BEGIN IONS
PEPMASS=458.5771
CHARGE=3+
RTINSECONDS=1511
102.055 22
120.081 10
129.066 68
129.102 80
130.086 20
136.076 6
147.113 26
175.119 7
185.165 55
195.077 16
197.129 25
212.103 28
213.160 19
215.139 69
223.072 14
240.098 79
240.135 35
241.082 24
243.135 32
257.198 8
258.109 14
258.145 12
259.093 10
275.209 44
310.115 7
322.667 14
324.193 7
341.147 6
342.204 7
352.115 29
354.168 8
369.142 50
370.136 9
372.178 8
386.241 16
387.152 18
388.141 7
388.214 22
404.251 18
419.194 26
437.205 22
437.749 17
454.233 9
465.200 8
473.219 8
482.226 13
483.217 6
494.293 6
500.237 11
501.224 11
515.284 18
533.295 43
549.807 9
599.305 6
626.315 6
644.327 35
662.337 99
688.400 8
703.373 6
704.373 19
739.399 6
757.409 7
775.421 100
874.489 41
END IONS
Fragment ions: y1 +K (147.113); y2 +K (275.209); y3 +E (404.251); y4 +E (533.295); y5 +E (662.337); y6 +L (775.421); y6++ (388.214); y7 +V (874.489); y7++ (437.749); y8++ +I (494.293); b2 +EQ (258.109); b3 +E (387.152); b4 +I (500.237); b5 +V (599.305); y1-H2O (129.102); y1-NH3 (130.086); y2-H2O (257.198); y3-H2O (386.241); y4-H2O (515.284); y4-H2O++ (258.145); y5-H2O (644.327); y5-H2O++ (322.667); y6-H2O (757.409); y9-H2O++ (549.807); b2-H2O (240.098); b2-NH3 (241.082); b3-H2O (369.142); b4-H2O (482.226); a1 (102.055); internal-IV-CO (185.165); internal-IV (213.160); internal-EI-CO (215.139); internal-EI (243.135); internal-EE (259.093); internal-EIV-H2O (324.193); internal-EIV (342.204); internal-LEE-H2O (354.168); internal-LEE (372.178); internal-LEEE (501.224)
Leading candidate: EQEIVLEEEKK
Confidence: 0.99
Precursor mass error: +0.7 ppm; Intensity explained: 74%; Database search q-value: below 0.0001; Order not fixed by the main ion series: E1-Q2

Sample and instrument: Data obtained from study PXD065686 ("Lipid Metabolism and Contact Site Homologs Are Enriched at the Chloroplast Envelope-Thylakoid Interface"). The sample was sourced from Lathyrus oleraceus. Experimental condition: material: chloroplast membrane fraction; extract: sucrose gradient membrane fraction, in-gel tryptic digest. Cleaved with trypsin. The instrument was Orbitrap Eclipse.